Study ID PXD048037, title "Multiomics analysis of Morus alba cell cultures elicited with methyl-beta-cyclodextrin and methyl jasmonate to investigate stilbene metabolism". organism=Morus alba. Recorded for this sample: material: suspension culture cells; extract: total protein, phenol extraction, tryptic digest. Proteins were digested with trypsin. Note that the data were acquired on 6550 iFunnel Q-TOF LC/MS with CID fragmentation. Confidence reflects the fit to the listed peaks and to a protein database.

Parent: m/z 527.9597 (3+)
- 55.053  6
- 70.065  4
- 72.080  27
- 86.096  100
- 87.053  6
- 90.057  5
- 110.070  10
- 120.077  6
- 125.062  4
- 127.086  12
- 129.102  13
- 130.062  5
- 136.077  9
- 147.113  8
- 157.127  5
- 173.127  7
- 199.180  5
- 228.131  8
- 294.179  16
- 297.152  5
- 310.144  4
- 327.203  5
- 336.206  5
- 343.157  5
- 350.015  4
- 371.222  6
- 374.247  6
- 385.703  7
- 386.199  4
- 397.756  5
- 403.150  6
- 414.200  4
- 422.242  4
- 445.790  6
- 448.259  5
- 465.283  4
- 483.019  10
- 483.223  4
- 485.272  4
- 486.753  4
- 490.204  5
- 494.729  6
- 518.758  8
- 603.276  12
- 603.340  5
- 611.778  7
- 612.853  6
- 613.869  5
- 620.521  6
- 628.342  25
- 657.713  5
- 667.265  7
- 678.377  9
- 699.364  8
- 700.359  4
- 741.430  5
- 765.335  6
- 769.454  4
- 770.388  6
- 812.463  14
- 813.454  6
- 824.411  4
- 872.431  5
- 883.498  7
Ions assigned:
- y1 +K, 147.113
- y2 +F, 294.179
- y3 +K[Carbamyl], 465.283
- y4 +Y, 628.342
- y5 +I, 741.430
- y5(2+), 371.222
- y6 +A, 812.463
- y7 +A, 883.498
- b3 +GGL, 228.131
- b6 +SIG, 485.272
- b8 +DV, 699.364
- y1-H2O, 129.102
- y3-NH3, 448.259
- b4-H2O, 297.152
- immonium V, 72.080
- immonium L/I, 86.096
- immonium Y, 136.077
Ranking: {"GGLSIGDVAAIYK[Carbamyl]FK": "90%"}
Elemental formula: C73H116N18O21
Explained intensity: 49%
Bonds covered: 9 of 14
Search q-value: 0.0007
Source protein: Mitochondrial outer membrane protein porin 2 (L484_009397, W9RIY9)
Residues whose order the peaks leave open: G1-L3, S4-G6, D7-V8